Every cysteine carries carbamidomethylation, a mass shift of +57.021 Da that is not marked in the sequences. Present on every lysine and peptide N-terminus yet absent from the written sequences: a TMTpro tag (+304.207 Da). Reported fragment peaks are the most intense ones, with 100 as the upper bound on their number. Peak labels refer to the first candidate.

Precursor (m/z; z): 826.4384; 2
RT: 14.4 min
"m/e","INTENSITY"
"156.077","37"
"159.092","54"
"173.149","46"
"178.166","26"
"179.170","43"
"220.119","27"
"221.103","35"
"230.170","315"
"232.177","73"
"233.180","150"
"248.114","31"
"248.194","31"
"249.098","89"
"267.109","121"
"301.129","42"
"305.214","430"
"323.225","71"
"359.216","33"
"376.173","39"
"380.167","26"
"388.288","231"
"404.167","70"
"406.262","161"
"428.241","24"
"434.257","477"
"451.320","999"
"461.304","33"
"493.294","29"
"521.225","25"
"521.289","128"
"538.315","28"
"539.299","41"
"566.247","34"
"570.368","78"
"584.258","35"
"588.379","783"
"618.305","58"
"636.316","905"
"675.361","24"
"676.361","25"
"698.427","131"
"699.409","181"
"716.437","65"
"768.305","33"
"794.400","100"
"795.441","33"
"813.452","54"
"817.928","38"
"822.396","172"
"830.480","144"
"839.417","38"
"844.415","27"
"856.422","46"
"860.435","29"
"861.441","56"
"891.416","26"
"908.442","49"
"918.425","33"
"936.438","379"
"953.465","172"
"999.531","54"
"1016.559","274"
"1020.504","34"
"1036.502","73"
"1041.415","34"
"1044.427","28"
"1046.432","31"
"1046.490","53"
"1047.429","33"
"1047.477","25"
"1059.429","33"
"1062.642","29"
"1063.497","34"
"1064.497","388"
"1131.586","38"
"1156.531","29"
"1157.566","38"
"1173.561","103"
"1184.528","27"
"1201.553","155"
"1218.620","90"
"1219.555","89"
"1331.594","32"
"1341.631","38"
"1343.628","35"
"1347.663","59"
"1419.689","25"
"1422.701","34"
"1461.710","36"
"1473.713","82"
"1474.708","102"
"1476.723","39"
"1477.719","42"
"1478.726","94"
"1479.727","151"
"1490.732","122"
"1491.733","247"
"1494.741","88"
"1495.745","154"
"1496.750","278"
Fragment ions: 159.092 immonium W; 301.129 WN internal; 305.214 tag ion; 380.167 NQH internal; 406.262 a1; 434.257 b1; 451.320 y1; 493.294 a2; 521.289 b2; 566.247 WNQH internal; 570.368 y2-18; 588.379 y2; 618.305 b3-18; 636.316 b3; 698.427 y3-18; 699.409 y3-17; 716.437 y3; 794.400 a4; 813.452 y4-17; 817.928 precursor-17^2; 822.396 b4; 830.480 y4; 908.442 a5; 918.425 b5-18; 936.438 b5; 999.531 y5-17; 1016.559 y5; 1036.502 a6; 1046.490 b6-18; 1047.477 b6-17; 1064.497 b6; 1131.586 y6; 1173.561 a7; 1184.528 b7-17; 1201.553 b7; 1218.620 y7
Best hit: ESDWNQHK (99%)
Mods: only the fixed ones | Molecular formula: C60[13C]14H112N16[15N]4O22 | Calculated mass: 1650.8611 Da | Mass error: +0.7 ppm | Intensity explained: 62% | Bonds covered: 7 of 7 | Protein match: Myc box-dependent-interacting protein 1 (Bin1, O08839) | Species: Rattus norvegicus | Observed mass: 1650.862 Da | Stretches of unproven order: none

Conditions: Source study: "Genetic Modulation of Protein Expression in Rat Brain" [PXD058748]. Species: Rattus norvegicus. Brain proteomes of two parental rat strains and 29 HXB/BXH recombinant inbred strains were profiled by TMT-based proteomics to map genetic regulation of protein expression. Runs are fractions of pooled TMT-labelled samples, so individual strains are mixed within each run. Proteins were digested with trypsin. Instrument: Orbitrap Fusion; fragmentation: HCD.